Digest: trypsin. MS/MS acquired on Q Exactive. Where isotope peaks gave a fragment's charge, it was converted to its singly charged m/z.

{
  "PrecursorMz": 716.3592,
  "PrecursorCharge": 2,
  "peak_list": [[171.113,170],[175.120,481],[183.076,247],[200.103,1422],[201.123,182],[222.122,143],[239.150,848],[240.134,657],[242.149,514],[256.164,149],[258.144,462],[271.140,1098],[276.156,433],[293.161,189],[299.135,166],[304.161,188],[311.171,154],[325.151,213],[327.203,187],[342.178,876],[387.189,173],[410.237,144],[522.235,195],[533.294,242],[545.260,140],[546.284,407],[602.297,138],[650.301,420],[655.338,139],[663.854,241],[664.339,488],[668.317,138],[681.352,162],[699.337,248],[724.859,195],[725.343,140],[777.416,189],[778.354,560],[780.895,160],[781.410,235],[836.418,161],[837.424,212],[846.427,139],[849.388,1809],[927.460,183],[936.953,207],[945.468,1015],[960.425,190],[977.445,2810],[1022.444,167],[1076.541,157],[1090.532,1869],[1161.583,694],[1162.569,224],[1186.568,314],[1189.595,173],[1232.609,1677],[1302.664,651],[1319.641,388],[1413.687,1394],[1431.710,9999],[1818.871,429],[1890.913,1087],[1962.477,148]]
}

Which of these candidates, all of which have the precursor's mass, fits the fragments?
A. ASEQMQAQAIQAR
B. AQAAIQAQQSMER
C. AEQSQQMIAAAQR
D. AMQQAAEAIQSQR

Chosen: B (AQAAIQAQQSMER). Ion matches (b and y): 2 for A, 13 for B, 1 for C and 1 for D.

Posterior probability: 0.90
Annotation:
y1+ 175.120
y2+ 304.161
y4+ 522.235
y5+ 650.301
y6+ 778.354
y7+ 849.388
y8+ 977.445
y9+ 1090.532
y10+ 1161.583
y11+ 1232.609
b2+ 200.103
b3+ 271.140
b4+ 342.178
y8-NH3+ 960.425
b2-NH3+ 183.076
b4-NH3+ 325.151
p+ 1431.710
internal AAI 256.164